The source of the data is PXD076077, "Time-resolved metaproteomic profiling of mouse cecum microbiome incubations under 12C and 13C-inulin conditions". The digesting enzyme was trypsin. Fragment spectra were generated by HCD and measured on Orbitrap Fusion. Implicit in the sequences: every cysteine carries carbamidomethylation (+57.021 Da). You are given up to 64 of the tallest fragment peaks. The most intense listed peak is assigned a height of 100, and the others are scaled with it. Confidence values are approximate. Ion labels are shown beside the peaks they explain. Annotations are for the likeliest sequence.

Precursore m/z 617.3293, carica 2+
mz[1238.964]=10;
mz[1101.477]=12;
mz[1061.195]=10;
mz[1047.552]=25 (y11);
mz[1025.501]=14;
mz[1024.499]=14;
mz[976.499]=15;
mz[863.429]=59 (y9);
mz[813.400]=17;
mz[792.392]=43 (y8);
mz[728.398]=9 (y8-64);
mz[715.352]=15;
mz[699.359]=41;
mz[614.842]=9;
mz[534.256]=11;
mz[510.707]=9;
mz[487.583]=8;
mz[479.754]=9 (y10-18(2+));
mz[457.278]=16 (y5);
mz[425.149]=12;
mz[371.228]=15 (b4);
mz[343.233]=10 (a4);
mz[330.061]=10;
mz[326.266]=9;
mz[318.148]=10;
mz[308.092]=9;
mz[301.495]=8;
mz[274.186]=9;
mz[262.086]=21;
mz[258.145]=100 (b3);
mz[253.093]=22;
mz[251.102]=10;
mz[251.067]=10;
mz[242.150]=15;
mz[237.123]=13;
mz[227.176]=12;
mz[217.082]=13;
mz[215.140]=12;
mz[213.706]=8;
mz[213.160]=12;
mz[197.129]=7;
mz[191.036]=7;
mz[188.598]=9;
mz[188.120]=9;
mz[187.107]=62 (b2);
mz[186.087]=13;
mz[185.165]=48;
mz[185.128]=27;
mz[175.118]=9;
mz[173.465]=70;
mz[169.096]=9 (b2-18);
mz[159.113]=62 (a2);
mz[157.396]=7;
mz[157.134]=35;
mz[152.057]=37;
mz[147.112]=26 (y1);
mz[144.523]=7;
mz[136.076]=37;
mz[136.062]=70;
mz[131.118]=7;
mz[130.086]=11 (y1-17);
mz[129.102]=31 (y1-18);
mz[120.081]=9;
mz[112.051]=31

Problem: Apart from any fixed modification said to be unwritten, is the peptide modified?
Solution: Yes, specifically oxidation on M8.

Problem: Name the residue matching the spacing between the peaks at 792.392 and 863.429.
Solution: Gap: 71.037 | Match: alanine (A) | Residue mass: 71.037

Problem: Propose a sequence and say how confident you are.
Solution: SVAIASTM[Oxidation]GPGVK
Assignment confidence: very high
Other possibilities: none

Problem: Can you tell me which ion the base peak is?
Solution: m/z 258.145 is due to b3, that is, the first 3 residues (SVA), charge 1+.

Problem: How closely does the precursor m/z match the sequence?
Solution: Error in ppm: +0.5 (calculated m/z 617.3290).

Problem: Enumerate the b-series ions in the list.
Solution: b2, b3 and b4.

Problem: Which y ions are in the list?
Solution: y1, y5, y8, y9 and y11.